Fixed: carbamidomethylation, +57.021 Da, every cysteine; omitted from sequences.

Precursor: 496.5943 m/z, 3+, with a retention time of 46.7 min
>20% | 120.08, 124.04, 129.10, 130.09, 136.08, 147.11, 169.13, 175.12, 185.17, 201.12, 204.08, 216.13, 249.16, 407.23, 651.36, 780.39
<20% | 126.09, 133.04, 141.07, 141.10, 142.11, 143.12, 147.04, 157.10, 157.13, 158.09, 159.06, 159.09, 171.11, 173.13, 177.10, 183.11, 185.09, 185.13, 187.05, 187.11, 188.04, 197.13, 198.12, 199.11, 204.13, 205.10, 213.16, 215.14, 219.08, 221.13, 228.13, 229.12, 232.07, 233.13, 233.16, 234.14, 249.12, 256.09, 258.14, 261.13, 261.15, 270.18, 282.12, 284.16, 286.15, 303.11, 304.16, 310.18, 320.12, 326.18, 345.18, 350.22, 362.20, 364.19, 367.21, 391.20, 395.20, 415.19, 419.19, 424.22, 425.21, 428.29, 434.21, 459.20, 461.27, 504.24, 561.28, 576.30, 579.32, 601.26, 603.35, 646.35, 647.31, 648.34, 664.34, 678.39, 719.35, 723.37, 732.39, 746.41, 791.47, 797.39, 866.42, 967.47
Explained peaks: 136.08 is immonium Y, 129.10 is y1-H2O, 147.11 is y1, 407.23 is y3, 204.08 is a2, 130.09 is y1-NH3, 133.04 is a1, 303.11 is b3, 232.07 is b2, 310.18 is y2, 678.39 is y6, 258.14 is internal LGS, 282.12 is internal GSH, 791.47 is y7
Likeliest peptide: CAALGSHIATVPYK (prob. 99%)
Elemental formula: C66H106N18O19S; Calculated mass: 1486.7602 Da; Bond coverage: 7 of 13; Measured neutral mass: 1486.761 Da; Order not shown by the fragments: C1-A2, L4-H7, A9-V11

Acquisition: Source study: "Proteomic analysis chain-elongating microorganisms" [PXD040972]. Recorded for this sample: organism: Clostridium kluyveri-dominated enrichment culture; material: cell pellet; medium: mineral medium. Protease used: trypsin. Mass spectrometer: Q Exactive. Fragmentation method: HCD.